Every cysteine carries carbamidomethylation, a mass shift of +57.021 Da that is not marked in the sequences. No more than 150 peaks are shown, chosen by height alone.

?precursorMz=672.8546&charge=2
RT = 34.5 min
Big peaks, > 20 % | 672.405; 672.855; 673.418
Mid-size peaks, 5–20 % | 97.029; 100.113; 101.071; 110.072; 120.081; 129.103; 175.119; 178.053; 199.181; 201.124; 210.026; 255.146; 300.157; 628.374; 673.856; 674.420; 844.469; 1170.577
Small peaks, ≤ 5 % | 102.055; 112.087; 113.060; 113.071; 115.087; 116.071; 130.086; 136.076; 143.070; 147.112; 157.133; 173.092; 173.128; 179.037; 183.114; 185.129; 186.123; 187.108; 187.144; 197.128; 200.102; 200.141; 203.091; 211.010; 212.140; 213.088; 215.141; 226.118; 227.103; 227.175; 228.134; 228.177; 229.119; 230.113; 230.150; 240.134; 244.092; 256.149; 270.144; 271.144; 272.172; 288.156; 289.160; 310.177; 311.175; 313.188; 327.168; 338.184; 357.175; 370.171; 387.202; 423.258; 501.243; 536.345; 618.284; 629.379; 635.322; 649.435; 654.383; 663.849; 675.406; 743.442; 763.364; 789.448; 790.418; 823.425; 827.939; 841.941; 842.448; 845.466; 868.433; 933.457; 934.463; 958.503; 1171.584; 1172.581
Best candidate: LAQFLRDNPDR, confident
Molecular formula: C58H93N19O18; Mass error: +0.0 ppm; Cleavages seen: 5 of 10; Order not shown by the fragments: L1-A2, F4-D7, P9-D10
Peak assignments: 101.071 is Imm-Q; 112.087 is Imm-R-NH3; 120.081 is Imm-F; 157.133 is a2; 175.119 is y1; 185.129 is b2; 313.188 is b3; 370.171 is y3-NH3; 387.202 is y3; 501.243 is y4; 663.849 is prec-H2O^2; 672.855 is prec^2; 844.469 is b7; 845.466 is b7+i; 868.433 is y7-NH3; 958.503 is b8

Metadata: The digestion used trypsin. The instrument was Q Exactive HF, and the fragmentation method was HCD.